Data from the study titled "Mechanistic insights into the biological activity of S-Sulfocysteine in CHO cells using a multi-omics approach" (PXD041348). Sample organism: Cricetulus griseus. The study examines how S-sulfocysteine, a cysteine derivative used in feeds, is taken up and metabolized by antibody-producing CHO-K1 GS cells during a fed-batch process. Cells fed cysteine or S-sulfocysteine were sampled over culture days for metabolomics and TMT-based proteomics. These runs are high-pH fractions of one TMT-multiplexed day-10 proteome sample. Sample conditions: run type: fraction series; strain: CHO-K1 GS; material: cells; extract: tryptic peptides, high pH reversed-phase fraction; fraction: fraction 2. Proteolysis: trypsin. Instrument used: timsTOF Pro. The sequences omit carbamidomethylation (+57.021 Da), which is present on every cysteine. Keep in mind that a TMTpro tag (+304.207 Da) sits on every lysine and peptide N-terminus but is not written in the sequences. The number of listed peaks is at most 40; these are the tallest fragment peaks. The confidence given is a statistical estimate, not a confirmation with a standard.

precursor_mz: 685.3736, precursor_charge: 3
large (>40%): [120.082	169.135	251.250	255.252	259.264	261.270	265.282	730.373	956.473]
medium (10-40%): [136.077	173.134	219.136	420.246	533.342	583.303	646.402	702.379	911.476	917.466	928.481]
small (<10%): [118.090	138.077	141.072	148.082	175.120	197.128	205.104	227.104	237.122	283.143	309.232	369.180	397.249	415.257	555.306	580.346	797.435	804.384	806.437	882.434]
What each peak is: y1 +R 175.120, y7 804.384, y8 +I 917.466, b4 797.435, b5 +N 911.476, Y immonium 136.077
Best match: YISENLIINTDELGR, fairly confident
Modifications: only the fixed ones
Elemental formula: C84[13C]7H149N21[15N]2O30
Calculated mass: 2053.1016 Da
Mass error: -1.3 ppm
Intensity explained: 9%
Backbone bonds with an ion: 5 of 14
From protein: T-complex protein 1 subunit alpha (TCP1, P18279)
Residues: 131-145
Species: Cricetulus griseus
Neutral mass: 2053.099 Da